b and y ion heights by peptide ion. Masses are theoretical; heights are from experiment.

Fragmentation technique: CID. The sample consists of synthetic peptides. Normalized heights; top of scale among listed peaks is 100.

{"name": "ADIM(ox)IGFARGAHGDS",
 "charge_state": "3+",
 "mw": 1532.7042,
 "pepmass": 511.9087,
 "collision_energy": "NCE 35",
 "x": [187.071, 272.112, 300.155, 350.162, 385.681, 415.157, 447.191, 459.215, 486.194, 487.726, 496.255, 543.216, 544.268, 560.275, 617.296, 628.814, 674.327, 714.838, 731.841],
 "intensity": [7, 1, 5, 1, 5, 5, 12, 14, 3, 95, 3, 3, 54, 11, 72, 3, 100, 11, 26],
 "annotation": ["b2", "y6^2+", "b3", "y7^2+", "y8^2+", "y4", "b4", "y9^2+", "y5", "y10^2+", "b9^2+", "y6", "y11^2+", "b5", "b6", "b12^2+", "y13^2+", "b14^2+", "y14^2+"]}

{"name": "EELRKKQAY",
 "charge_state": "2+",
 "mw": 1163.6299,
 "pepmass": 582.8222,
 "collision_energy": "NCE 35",
 "x": [182.081, 253.118, 259.092, 319.187, 328.690, 372.177, 381.177, 392.737, 397.238, 453.780, 456.767, 492.285, 509.272, 518.301, 528.278, 637.367, 656.373, 784.468, 793.468, 906.552, 912.526, 983.563],
 "intensity": [10, 9, 3, 1, 3, 2, 9, 11, 2, 100, 48, 96, 37, 27, 8, 10, 29, 47, 5, 8, 8, 1],
 "annotation": ["y1", "y2", "b2", "y5^2+", "b5^2+", "b3", "y3", "b6^2+", "y6^2+", "y7^2+", "b7^2+", "b8^2+", "y4", "y8^2+", "b4", "y5", "b5", "b6", "y6", "y7", "b7", "b8"]}

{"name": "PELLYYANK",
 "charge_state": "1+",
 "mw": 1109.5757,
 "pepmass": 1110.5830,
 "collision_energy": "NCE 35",
 "x": [332.193, 340.187, 453.271, 495.256, 616.334, 658.320, 771.404, 779.397, 850.435, 884.488, 964.477, 1013.530],
 "intensity": [3, 26, 27, 73, 62, 80, 40, 97, 91, 100, 53, 8],
 "annotation": ["y3", "b3", "b4", "y4", "b5", "y5", "y6", "b6", "b7", "y7", "b8", "y8"]}

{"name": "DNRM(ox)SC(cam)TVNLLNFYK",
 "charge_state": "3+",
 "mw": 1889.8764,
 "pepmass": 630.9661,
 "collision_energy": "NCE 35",
 "x": [229.126, 230.077, 310.176, 310.626, 342.689, 386.178, 390.642, 399.231, 441.166, 456.253, 457.245, 490.700, 505.787, 533.214, 547.721, 556.311, 571.287, 604.263, 620.246, 636.326, 660.805, 684.372, 717.827, 780.276, 791.361, 797.456, 831.411, 872.893, 881.324, 888.432, 911.499, 980.392, 1010.567, 1094.435, 1111.615],
 "intensity": [2, 2, 9, 3, 1, 6, 3, 3, 15, 11, 16, 59, 7, 5, 17, 8, 49, 99, 31, 1, 25, 80, 11, 9, 18, 26, 3, 28, 11, 5, 100, 10, 10, 3, 3],
 "annotation": ["y3^2+", "b2", "y2", "b5^2+", "y5^2+", "b3", "b6^2+", "y6^2+", "b7^2+", "y7^2+", "y3", "b8^2+", "y8^2+", "b4", "b9^2+", "y9^2+", "y4", "b10^2+", "b5", "y10^2+", "b11^2+", "y5", "b12^2+", "b6", "b13^2+", "y6", "y13^2+", "b14^2+", "b7", "y14^2+", "y7", "b8", "y8", "b9", "y9"]}

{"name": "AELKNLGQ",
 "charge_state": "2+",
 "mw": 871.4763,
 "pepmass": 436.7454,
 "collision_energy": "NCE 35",
 "x": [147.076, 201.087, 204.098, 314.171, 317.182, 336.706, 363.711, 401.227, 431.225, 442.266, 556.309, 559.320, 669.393, 672.404, 726.414],
 "intensity": [10, 55, 12, 12, 4, 4, 4, 8, 9, 2, 3, 36, 21, 100, 25],
 "annotation": ["y1", "b2", "y2", "b3", "y3", "y6^2+", "b7^2+", "y7^2+", "y4", "b4", "b5", "y5", "b6", "y6", "b7"]}

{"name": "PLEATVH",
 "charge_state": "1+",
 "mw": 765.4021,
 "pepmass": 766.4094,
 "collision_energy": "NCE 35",
 "x": [255.145, 340.187, 356.193, 411.224, 427.230, 512.271, 556.273, 611.340],
 "intensity": [5, 35, 8, 57, 14, 43, 14, 100],
 "annotation": ["y2", "b3", "y3", "b4", "y4", "b5", "y5", "b6"]}

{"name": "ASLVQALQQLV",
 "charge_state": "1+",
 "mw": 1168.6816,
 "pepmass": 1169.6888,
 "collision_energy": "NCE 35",
 "x": [499.287, 570.325, 600.372, 671.409, 683.409, 811.467, 939.526, 1052.610, 1098.652],
 "intensity": [2, 4, 3, 2, 15, 20, 43, 100, 2],
 "annotation": ["b5", "b6", "y5", "y6", "b7", "b8", "b9", "b10", "y10"]}

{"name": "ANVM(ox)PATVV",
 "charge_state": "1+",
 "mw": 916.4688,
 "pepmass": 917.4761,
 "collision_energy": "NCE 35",
 "x": [432.191, 486.292, 600.281, 633.328, 701.329, 732.396, 800.397],
 "intensity": [3, 23, 6, 6, 13, 1, 100],
 "annotation": ["b4", "y5", "b6", "y6", "b7", "y7", "b8"]}

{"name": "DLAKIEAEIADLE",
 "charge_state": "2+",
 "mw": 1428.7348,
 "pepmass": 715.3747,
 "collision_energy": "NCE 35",
 "x": [229.118, 261.145, 300.155, 376.171, 428.250, 447.209, 492.274, 527.793, 541.334, 560.293, 565.801, 585.306, 601.319, 641.848, 657.861, 670.377, 689.335, 741.414, 760.372, 870.457, 889.415, 983.541, 1002.499, 1054.578, 1130.594, 1169.605, 1201.631, 1282.689],
 "intensity": [3, 10, 7, 9, 4, 23, 8, 6, 7, 26, 1, 51, 4, 100, 4, 27, 16, 18, 18, 39, 5, 55, 5, 31, 3, 66, 2, 8],
 "annotation": ["b2", "y2", "b3", "y3", "b4", "y4", "b9^2+", "b10^2+", "b5", "y5", "y10^2+", "b11^2+", "y11^2+", "b12^2+", "y12^2+", "b6", "y6", "b7", "y7", "b8", "y8", "b9", "y9", "b10", "y10", "b11", "y11", "b12"]}

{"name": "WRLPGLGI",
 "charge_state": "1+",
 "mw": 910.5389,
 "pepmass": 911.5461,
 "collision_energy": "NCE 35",
 "x": [302.207, 343.188, 359.229, 456.272, 553.325, 569.366, 610.346, 723.430, 725.467, 780.452],
 "intensity": [2, 63, 3, 100, 1, 36, 8, 16, 9, 36],
 "annotation": ["y3", "b2", "y4", "b3", "b4", "y6", "b5", "b6", "y7", "b7"]}

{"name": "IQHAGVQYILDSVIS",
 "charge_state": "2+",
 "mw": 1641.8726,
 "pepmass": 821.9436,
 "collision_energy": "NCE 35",
 "x": [379.209, 405.234, 449.233, 450.246, 505.775, 507.267, 520.261, 562.317, 606.336, 619.830, 633.345, 663.346, 701.372, 712.880, 734.394, 746.429, 765.402, 769.422, 897.458, 909.493, 1010.542, 1037.551, 1123.626, 1238.653, 1325.685, 1401.737, 1424.753],
 "intensity": [2, 2, 1, 1, 9, 1, 3, 5, 7, 6, 19, 18, 1, 98, 14, 13, 19, 100, 10, 3, 28, 5, 20, 14, 5, 2, 13],
 "annotation": ["b3", "y4", "b8^2+", "b4", "b9^2+", "b5", "y5", "b10^2+", "b6", "b11^2+", "y6", "b12^2+", "y13^2+", "b13^2+", "b7", "y7", "y14^2+", "b14^2+", "b8", "y8", "b9", "y9", "b10", "b11", "b12", "y13", "b13"]}

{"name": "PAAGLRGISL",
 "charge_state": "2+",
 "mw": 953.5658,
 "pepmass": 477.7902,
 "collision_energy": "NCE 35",
 "x": [169.097, 219.134, 240.134, 283.674, 297.156, 312.185, 368.727, 389.239, 393.745, 410.240, 412.243, 429.264, 545.341, 566.341, 623.362, 658.425, 715.446, 736.446, 786.483, 823.478, 857.520],
 "intensity": [26, 23, 13, 2, 4, 3, 28, 3, 2, 5, 35, 1, 12, 10, 3, 9, 35, 43, 100, 10, 28],
 "annotation": ["b2", "y2", "b3", "b6^2+", "b4", "b7^2+", "b8^2+", "y4", "y8^2+", "b5", "b9^2+", "y9^2+", "y5", "b6", "b7", "y6", "y7", "b8", "y8", "b9", "y9"]}

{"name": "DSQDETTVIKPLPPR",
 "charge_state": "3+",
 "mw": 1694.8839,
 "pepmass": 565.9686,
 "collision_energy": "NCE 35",
 "x": [175.119, 185.116, 203.066, 272.172, 290.184, 331.125, 354.232, 369.224, 410.774, 446.152, 460.308, 482.309, 510.832, 561.356, 575.194, 579.361, 607.799, 625.877, 664.341, 676.242, 683.390, 707.456, 712.867, 747.420, 761.393, 777.290, 790.936, 820.540, 876.358, 989.442],
 "intensity": [5, 3, 8, 1, 18, 4, 16, 9, 7, 7, 13, 4, 16, 8, 4, 57, 3, 40, 3, 5, 100, 4, 3, 70, 4, 2, 5, 1, 3, 13],
 "annotation": ["y1", "y3^2+", "b2", "y2", "y5^2+", "b3", "y6^2+", "y3", "y7^2+", "b4", "y8^2+", "y4", "y9^2+", "y10^2+", "b5", "y5", "b11^2+", "y11^2+", "b12^2+", "b6", "y12^2+", "y6", "b13^2+", "y13^2+", "b14^2+", "b7", "y14^2+", "y7", "b8", "b9"]}